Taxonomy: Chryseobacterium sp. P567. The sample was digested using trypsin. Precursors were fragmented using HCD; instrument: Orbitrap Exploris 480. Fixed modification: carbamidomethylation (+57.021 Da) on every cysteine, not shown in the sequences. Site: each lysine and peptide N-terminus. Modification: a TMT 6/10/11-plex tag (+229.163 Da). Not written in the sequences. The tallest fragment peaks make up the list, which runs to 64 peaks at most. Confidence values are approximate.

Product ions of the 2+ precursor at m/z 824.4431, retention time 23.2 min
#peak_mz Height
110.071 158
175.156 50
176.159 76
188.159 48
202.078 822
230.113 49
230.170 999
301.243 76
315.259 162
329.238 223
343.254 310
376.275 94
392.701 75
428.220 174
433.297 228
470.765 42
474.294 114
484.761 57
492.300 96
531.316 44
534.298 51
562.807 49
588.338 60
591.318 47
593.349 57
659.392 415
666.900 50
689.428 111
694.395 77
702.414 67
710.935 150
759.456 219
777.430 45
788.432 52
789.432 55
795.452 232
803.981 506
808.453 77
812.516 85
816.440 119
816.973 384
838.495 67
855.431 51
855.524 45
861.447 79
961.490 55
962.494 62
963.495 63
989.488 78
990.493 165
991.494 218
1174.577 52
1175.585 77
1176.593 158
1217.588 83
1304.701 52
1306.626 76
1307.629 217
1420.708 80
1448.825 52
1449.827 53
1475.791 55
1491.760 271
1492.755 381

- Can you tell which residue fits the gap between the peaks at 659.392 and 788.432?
  That is a gap of 129.040, so it matches glutamate (E) (residue mass 129.043).

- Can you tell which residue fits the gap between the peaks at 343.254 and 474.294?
  Spacing 131.040 -> methionine (M), residue mass 131.040.

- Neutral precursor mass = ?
  Neutral mass: 1646.872 Da; formula: (m/z − 1.00728) × 2.

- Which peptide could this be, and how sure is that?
  1) LMGGGSQEPEGK (confidence 99%)

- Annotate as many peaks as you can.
  m/z 230.170: tag ion
m/z 315.259: a1+
m/z 343.254: b1+
m/z 376.275: y1+
m/z 433.297: y2+
m/z 474.294: b2+
m/z 531.316: b3+
m/z 588.338: b4+
m/z 659.392: y4+
m/z 788.432: y5+
m/z 961.490: a8+
m/z 962.494: a8+ iso1
m/z 963.495: a8+ iso2
m/z 989.488: b8+

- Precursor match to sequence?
  m/z calculated: 824.4425. Resulting error: +0.8 ppm.

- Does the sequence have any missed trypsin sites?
  No missed cleavages.

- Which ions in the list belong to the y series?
  y1, y2, y4 and y5.